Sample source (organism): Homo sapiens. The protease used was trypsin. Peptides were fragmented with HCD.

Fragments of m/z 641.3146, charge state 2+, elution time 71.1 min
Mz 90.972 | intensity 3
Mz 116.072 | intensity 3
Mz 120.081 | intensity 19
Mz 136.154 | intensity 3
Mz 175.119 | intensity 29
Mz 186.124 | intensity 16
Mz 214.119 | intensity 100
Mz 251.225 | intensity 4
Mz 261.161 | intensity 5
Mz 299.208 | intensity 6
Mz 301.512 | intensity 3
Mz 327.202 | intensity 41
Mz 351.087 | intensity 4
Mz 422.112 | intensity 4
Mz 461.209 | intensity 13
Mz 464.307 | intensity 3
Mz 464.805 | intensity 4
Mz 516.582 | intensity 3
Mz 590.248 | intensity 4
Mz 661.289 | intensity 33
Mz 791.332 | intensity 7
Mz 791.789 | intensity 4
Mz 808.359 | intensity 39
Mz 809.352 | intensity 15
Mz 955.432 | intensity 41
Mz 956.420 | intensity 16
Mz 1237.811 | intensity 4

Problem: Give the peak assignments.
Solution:
175.119  y1
461.209  y4
590.248  y5
661.289  y6
808.359  y7
955.432  y8
214.119  b2
327.202  b3
791.332  y7-NH3
186.124  a2
299.208  a3
261.161  int LF
120.081  F immonium

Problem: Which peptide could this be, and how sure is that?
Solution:
1. [Carbamyl]-GLLFFAENGDR, 99%

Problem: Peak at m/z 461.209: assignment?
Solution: Identity of m/z 461.209: y4 - the last 4 residues (NGDR), charge 1+.

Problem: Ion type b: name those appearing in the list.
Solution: b2 and b3.

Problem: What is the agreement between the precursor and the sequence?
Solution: m/z calculated: 641.3148. Resulting error: -0.2 ppm.

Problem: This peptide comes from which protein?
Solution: Laminin subunit alpha-3 (LAMA3, Q16787), residues 2633 to 2643.